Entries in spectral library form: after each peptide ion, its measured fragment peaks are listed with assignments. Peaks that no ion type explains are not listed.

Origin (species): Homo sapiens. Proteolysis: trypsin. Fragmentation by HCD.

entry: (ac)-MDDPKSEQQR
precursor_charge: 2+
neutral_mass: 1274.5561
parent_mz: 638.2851
mz: [101.071, 102.055, 104.053, 112.087, 146.064, 158.093, 174.058, 175.119, 217.083, 226.155, 289.087, 388.205, 427.728, 428.217, 431.236, 436.733, 551.752, 560.276, 647.310, 775.398, 872.457, 1102.497]
rel_int: [11, 4, 3, 3, 11, 3, 22, 25, 5, 26, 4, 12, 5, 3, 4, 100, 3, 6, 57, 24, 29, 4]
label: ["Imm-Q", "Imm-E", "Imm-M", "Imm-R-NH3", "a1", "y1-NH3", "b1", "y1", "internal-SE", "internal-PK", "b2", "y6^2", "y7-H2O^2", "y7-NH3^2", "y3", "y7^2", "y9^2", "y4", "y5", "y6", "y7", "y9"]
Probability correct: 99%

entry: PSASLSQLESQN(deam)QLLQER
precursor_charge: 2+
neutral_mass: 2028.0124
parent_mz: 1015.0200
mz: [167.082, 175.120, 185.093, 238.120, 256.131, 304.164, 325.153, 343.163, 428.254, 432.222, 438.238, 456.252, 525.269, 545.307, 658.389, 671.341, 784.420, 786.450, 884.456, 901.480, 913.474, 1006.009, 1006.508, 1029.540, 1110.556, 1116.571, 1128.555, 1243.573, 1245.605, 1358.704, 1469.748, 1486.749, 1573.796]
rel_int: [10, 24, 12, 28, 12, 26, 34, 31, 11, 49, 37, 13, 12, 39, 39, 11, 9, 100, 10, 73, 12, 14, 41, 29, 8, 75, 9, 13, 77, 46, 11, 11, 58]
label: ["b2-H2O", "y1", "b2", "b3-H2O", "b3", "y2", "b4-H2O", "b4", "a5", "y3", "b5-H2O", "b5", "b6-H2O", "y4", "y5", "b7", "b8", "y6", "y7-NH3", "y7", "b9", "precursor-H2O^2", "precursor-NH3^2", "y8", "b11-H2O", "y9", "b11", "b12", "y10", "y11", "y12-NH3", "y12", "y13"]
Probability correct: 98%

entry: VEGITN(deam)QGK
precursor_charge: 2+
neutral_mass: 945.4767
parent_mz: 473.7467
mz: [101.071, 102.055, 129.103, 130.086, 143.118, 147.113, 171.113, 201.124, 204.134, 229.118, 286.140, 314.182, 315.165, 332.193, 345.140, 447.221, 548.268, 718.374, 829.405, 847.416]
rel_int: [11, 23, 46, 29, 10, 35, 6, 100, 14, 45, 24, 7, 14, 35, 8, 24, 47, 85, 9, 20]
label: ["Imm-Q", "Imm-E", "y1-H2O", "y1-NH3", "internal-GI-CO", "y1", "internal-GI", "a2", "y2", "b2", "b3", "y3-H2O", "y3-NH3", "y3", "internal-TN(deam)Q", "y4", "y5", "y7", "y8-H2O", "y8"]
Probability correct: 99%